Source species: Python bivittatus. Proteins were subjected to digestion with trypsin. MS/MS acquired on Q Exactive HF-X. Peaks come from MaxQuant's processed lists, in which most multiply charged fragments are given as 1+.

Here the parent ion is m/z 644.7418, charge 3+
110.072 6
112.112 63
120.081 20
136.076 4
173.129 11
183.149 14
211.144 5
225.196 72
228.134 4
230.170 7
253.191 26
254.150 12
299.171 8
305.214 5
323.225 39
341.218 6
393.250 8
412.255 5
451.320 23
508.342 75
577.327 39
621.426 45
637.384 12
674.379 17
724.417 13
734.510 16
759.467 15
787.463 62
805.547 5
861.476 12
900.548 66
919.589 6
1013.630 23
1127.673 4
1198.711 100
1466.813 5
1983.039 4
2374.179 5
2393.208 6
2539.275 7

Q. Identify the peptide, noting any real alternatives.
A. (tmtpro)-SGQPILLNALIGK(tmtpro)
Chance of being right: 99%
Other possibilities: none found

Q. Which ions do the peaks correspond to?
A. [(183.149, "int. PI-CO"), (211.144, "int. PI"), (228.134, "int. LN"), (299.171, "int. LNA"), (305.214, "cleaved tag"), (341.218, "int. LLN"), (412.255, "int. LLNA"), (451.320, "y1"), (508.342, "y2"), (577.327, "b3"), (621.426, "y3"), (674.379, "b4"), (734.510, "y4"), (759.467, "a5"), (787.463, "b5"), (805.547, "y5"), (900.548, "b6"), (919.589, "y6"), (1013.630, "b7"), (1127.673, "b8"), (1198.711, "b9")]

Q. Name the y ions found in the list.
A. y1, y2, y3, y4, y5 and y6.

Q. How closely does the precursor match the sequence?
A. A theoretical m/z of 644.7428 puts the error at -1.5 ppm.

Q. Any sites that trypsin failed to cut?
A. It has none.

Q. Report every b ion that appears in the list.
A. b3, b4, b5, b6, b7, b8 and b9.